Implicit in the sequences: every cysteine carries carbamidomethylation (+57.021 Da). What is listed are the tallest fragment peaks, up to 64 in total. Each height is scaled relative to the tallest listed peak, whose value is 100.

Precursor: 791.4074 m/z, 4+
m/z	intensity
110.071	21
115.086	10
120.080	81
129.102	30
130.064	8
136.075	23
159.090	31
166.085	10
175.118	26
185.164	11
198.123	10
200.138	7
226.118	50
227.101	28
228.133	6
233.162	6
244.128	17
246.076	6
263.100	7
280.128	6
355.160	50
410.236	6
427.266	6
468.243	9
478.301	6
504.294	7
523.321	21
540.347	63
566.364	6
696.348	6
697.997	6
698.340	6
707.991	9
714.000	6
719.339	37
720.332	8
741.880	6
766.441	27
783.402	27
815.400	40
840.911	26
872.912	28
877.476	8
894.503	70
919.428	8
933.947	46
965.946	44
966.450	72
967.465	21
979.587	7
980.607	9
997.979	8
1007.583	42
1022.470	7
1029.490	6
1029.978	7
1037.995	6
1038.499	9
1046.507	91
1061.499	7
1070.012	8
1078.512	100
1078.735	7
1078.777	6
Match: KALNIPEQLPQWDM(ox)CNFLVNLQYRR 99%
Theoretical neutral mass: 3161.5903 Da | Share of listed intensity explained: 80% | Protein's organism: Homo sapiens
Fragment ions: 1078.51 is y_16²⁺ | 1046.51 is y_16-CH4SO²⁺ | 120.08 is imm. F | 966.45 is y_14²⁺ iso1 | 894.50 is b_8 | 540.35 is b_5 | 226.12 is PQ internal | 355.16 is PEQ internal | 933.95 is y_14-CH4SO²⁺ | 965.95 is y_14²⁺ | 1007.58 is b_9 | 815.40 is y_12²⁺ | 719.34 is y_16³⁺ | 159.09 is imm. W | 227.10 is PE internal | 872.91 is y_13²⁺ | 783.40 is y_12-CH4SO²⁺ | 766.44 is b_7 | 840.91 is b_14²⁺ | 175.12 is y_1 | 136.08 is imm. Y | 523.32 is b_5-NH3 | 198.12 is PQ-CO internal | 468.24 is IPEQ internal | 877.48 is b_8-NH3 | 997.98 is y_15-CH4SO²⁺ | 1029.98 is y_15²⁺ | 979.59 is a_9 | 504.29 is b_9²⁺ | 200.14 is b_2 | 741.88 is y_11²⁺ | 427.27 is b_4 | 228.13 is LN internal | 410.24 is b_4-NH3

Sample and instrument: Sampled organism(s): Homo sapiens. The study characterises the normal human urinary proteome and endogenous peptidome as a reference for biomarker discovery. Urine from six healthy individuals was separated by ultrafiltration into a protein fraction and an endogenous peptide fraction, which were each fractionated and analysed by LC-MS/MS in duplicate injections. The experiment used HCD for fragmentation.